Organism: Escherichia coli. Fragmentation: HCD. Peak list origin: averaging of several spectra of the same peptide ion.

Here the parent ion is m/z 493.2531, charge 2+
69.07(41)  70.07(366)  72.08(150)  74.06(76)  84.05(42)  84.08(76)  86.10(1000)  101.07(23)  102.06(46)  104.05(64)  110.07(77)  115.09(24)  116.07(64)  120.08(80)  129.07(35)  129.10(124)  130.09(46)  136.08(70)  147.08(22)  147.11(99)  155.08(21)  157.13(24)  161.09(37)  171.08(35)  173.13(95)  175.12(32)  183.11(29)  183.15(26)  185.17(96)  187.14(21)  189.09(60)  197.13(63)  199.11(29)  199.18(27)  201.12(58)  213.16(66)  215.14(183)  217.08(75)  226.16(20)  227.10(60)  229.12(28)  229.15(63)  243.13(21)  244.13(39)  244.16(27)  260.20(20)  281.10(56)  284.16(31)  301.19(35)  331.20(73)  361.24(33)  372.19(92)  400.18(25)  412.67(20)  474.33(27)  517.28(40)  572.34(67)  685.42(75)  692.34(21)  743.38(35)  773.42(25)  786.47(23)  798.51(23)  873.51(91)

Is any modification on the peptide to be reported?
None to report.

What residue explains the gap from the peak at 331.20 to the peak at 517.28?
The residue mass of tryptophan (W) is 186.08, which matches the gap of 186.08.

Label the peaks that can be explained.
147.11 → y1 +K
331.20 → y3 +PS
517.28 → y4 +W
743.38 → y6 +PE
372.19 → y6++
243.13 → b2 +EI
129.10 → y1-H2O
130.09 → y1-NH3
102.06 → a1
215.14 → a2
199.11 → int. PE-CO
227.10 → int. PE
70.07 → P immonium
84.05 → E-H2O immonium
84.08 → K-NH3 immonium
86.10 → L/I immonium

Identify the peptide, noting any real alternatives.
EIPEWPSK
Confidence in the match: 98%

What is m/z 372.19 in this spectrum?
m/z 372.19 corresponds to y6++, i.e. the last 6 residues (PEWPSK), charge 2+.

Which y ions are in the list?
y1, y3, y4 and y6.

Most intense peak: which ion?
At m/z 86.10: L/I immonium, corresponding to the immonium ion of leucine or isoleucine.